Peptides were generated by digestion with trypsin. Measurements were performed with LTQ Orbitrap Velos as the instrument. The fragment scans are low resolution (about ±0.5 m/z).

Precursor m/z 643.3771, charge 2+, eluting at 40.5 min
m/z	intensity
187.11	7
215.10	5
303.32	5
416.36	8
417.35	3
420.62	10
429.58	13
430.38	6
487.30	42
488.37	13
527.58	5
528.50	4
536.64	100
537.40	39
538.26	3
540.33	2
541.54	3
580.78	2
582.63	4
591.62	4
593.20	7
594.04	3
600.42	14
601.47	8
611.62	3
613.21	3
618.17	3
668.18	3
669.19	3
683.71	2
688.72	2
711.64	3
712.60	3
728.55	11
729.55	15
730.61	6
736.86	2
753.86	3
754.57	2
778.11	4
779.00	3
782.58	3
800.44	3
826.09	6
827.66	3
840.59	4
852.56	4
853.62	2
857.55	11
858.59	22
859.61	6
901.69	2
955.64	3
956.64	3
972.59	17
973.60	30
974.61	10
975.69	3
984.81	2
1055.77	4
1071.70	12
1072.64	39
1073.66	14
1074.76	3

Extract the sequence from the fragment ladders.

The precursor has m/z 643.3771 and charge 2+, which gives a neutral mass of 1284.740 Da.

y ions: C-terminus first, starting mass water plus a proton (19.018):
y2 303.32: +284.30 = tentatively F + H, or H + M(+15.99), or K/Q + R, order unknown
y3 416.36: +113.04 = L/I
y4 487.30: +70.94 = A
y5 600.42: +113.12 = L/I
y6 728.55: +128.13 = K/Q
y7 857.55: +129.00 = E
y8 972.59: +115.04 = D
y9 1071.70: +99.11 = V
Last y ion to whole peptide (MH+): 214.05 = tentatively D + V, or L/I + T, order unknown

Reading, N- to C-terminus: (214.05 Da)VDE(K/Q)LAL(284.30 Da) (unresolved stretches are given as masses). L stands for leucine or isoleucine, which have the same mass.

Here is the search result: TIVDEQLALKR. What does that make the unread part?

214.05: TI, 214.132 by calculation
284.30: KR, 284.196 by calculation
Its calculated mass is 1284.740 Da, and the precursor gives 1284.740.

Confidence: firm
Identified fragments:
  303.32 y2 +KR
  416.36 y3 +L
  487.30 y4 +A
  600.42 y5 +L
  728.55 y6 +Q
  857.55 y7 +E
  429.58 y7^2
  972.59 y8 +D
  1071.70 y9 +V
  536.64 y9^2
  215.10 b2 +TI
  840.59 y7-17
  540.33 b5-18
  852.56 b8-18
  187.11 a2
  417.35 y3 M+1
  488.37 y4 M+1